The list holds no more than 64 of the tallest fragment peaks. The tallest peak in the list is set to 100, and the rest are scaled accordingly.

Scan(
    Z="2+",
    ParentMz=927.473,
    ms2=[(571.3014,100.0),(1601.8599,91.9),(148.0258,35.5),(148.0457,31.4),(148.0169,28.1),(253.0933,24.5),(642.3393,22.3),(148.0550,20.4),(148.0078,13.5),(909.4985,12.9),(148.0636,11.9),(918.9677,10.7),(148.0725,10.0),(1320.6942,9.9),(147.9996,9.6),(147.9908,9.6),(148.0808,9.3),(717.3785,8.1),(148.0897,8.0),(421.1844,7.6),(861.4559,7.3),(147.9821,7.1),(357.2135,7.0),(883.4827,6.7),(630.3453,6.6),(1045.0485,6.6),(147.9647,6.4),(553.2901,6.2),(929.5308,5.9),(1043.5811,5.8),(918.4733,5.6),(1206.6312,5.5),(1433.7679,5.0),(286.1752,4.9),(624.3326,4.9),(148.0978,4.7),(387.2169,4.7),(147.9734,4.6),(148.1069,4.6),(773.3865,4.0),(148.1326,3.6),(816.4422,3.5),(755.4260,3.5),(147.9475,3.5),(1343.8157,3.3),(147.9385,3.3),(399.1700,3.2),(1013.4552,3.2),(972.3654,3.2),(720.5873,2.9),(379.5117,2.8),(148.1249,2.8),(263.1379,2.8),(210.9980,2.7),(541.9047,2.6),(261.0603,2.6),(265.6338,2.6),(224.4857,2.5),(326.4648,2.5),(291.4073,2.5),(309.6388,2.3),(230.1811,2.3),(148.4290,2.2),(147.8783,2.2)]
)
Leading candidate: DHPALNYNIVSGPPSHK[Label:13C(6)15N(2)]
Estimated probability: 0.99
Elemental formula: C76[13C]6H124N22[15N]2O25; Theoretical neutral mass: 1852.9311 Da; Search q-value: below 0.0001; From protein: Serine palmitoyltransferase 1 (SPTLC1, O15269); Position in protein: 76-92; Precursor neutral mass: 1852.931 Da; Order not fixed by the main ion series: D1-H2, P3-A4, G12-K17
Peak identities: y6 at 630.3453, y7 at 717.3785, y8 at 816.4422, y9 at 929.5308, y10 at 1043.5811, y11 at 1206.6312, y12 at 1320.6942, y13 at 1433.7679, y15 at 1601.8599, b2 at 253.0933, b4 at 421.1844, y16-NH3²⁺ at 861.4559, p-H2O²⁺ at 918.4733, p-NH3²⁺ at 918.9677, internal IVSG at 357.2135

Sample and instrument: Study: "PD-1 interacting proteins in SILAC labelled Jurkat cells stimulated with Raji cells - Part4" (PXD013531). This sample is of Homo sapiens origin. Conditions of this sample: strain: Jurkat T cells with heavy-labelled Raji B cells; material: PD-1-OST affinity-purified complexes from cell lysate; extract: Strep-Tactin affinity purification. Proteins were cut into peptides with trypsin. MS used: Orbitrap Fusion Lumos. Note that fragments of known charge are reported as if singly charged.